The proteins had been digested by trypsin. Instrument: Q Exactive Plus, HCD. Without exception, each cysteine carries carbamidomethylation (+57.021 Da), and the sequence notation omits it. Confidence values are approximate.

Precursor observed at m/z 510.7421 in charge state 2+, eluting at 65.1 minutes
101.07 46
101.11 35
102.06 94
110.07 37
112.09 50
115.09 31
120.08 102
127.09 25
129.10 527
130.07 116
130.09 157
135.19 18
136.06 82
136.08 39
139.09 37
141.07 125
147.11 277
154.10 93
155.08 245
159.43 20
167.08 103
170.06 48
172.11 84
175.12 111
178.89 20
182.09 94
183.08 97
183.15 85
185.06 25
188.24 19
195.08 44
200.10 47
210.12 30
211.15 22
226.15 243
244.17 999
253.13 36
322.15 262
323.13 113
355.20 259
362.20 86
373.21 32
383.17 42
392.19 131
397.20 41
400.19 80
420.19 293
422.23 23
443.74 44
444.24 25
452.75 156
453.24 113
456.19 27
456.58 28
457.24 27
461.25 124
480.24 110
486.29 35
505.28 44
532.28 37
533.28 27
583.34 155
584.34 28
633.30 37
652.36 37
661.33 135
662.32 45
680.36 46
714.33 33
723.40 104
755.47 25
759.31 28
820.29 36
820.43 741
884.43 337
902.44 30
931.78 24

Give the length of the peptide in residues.
It has 9 residues.

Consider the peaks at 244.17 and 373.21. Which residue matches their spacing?
The peaks are 129.04 apart, matching glutamate (E) with residue mass 129.04.

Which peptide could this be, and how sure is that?
QAAS(ph)PLEPK
Certainty: 99%

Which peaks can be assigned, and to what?
y1 at 147.11 | y2 at 244.17 | y3 at 373.21 | y5 at 583.34 | b2 at 200.10 | y1-H2O at 129.10 | y1-NH3 at 130.09 | y2-H2O at 226.15 | y3-H2O at 355.20 | y6-H3PO4 at 652.36 | y7-H3PO4 at 723.40 | y7-H3PO4(2+) at 362.20 | b2-H2O at 182.09 | b2-NH3 at 183.08 | b3-H2O at 253.13 | b7-H2O at 759.31 | a1 at 101.07 | a2 at 172.11 | imm(K) at 101.11 | imm(E) at 102.06

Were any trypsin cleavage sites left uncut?
It has none.

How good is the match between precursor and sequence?
Calculated m/z 510.7417 implies an error of +0.8 ppm.

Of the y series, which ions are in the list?
y1, y2, y3 and y5.

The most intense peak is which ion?
You are looking at y2 at m/z 244.17, which corresponds to the last 2 residues (PK), charge 1+.